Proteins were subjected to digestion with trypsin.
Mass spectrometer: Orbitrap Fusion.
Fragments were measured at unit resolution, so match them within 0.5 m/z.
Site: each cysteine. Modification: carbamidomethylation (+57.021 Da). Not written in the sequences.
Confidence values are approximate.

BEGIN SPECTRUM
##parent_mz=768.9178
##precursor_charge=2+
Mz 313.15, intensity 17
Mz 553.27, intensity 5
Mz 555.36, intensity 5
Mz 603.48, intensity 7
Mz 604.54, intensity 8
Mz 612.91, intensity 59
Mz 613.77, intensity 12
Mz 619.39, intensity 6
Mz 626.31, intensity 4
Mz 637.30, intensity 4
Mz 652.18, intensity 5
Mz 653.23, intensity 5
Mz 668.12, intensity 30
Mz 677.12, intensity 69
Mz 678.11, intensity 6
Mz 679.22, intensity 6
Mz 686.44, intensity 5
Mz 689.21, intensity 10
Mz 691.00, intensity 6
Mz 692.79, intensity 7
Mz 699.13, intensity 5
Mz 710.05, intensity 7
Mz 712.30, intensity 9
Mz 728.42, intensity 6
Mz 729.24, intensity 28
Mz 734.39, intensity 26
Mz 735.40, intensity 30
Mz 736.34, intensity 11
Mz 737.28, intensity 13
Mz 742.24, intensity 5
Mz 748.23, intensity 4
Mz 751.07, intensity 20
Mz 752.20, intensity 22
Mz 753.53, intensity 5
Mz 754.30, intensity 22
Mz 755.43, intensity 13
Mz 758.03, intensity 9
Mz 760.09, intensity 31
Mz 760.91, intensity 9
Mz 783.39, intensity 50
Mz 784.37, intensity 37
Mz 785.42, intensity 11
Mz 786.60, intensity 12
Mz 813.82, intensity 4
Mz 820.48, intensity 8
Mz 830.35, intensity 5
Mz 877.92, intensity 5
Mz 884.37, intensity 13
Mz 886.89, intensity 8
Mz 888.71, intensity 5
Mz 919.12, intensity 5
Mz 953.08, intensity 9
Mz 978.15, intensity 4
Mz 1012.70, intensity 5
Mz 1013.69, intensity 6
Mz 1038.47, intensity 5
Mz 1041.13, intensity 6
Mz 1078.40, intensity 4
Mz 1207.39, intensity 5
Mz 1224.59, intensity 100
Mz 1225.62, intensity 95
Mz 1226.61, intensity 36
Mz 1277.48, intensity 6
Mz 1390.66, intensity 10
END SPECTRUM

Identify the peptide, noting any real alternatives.
LAQPDQTPPTDLLK (confidence 99%)

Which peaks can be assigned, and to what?
313.15 = b3, 612.91 = y11 2+, 653.23 = b6, 677.12 = y12 2+, 686.44 = y6, 712.30 = y13 2+, 737.28 = b7-NH3, 754.30 = b7, 755.43 = b7 M+1, 760.09 = parent-H2O 2+, 783.39 = y7, 884.37 = y8, 1224.59 = y11, 1225.62 = y11 M+1, 1277.48 = b12, 1390.66 = b13

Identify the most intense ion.
That's y11 at m/z 1224.59, in other words the last 11 residues (PDQTPPTDLLK), charge 1+.

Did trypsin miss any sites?
None.

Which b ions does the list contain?
b3, b6, b7, b12 and b13.